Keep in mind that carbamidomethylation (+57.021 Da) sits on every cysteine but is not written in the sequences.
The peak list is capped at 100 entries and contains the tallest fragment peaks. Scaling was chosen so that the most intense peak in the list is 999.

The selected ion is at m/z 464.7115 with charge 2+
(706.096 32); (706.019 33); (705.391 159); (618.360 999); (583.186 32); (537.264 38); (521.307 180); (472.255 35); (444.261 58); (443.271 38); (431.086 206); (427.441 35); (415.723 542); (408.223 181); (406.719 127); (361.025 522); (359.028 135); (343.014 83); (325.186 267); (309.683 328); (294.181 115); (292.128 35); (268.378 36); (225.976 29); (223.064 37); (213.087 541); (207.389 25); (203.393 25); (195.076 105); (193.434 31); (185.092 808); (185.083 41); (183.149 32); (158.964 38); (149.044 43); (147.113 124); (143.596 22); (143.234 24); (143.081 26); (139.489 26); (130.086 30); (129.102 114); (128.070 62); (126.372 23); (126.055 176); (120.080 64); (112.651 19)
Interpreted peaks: 147.113: y1, 294.181: y2, 408.223: y3, 521.307: y4, 618.360: y5, 309.683: y5++, 705.391: y6, 129.102: y1-H2O, 130.086: y1-NH3, 213.087: b2-H3PO4, 537.264: b5-H3PO4, 415.723: p-H3PO4++, 185.092: internal SP, 325.186: internal PLN, 472.255: internal PLNF, 120.080: imm F
What it could be:
1. [Acetyl]-T[Phospho]SPLNFK (likely)
2. [Acetyl]-TS[Phospho]PLNFK (unlikely)
Same sequence; the site is what is uncertain.

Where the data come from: Origin: chemical peptide synthesis.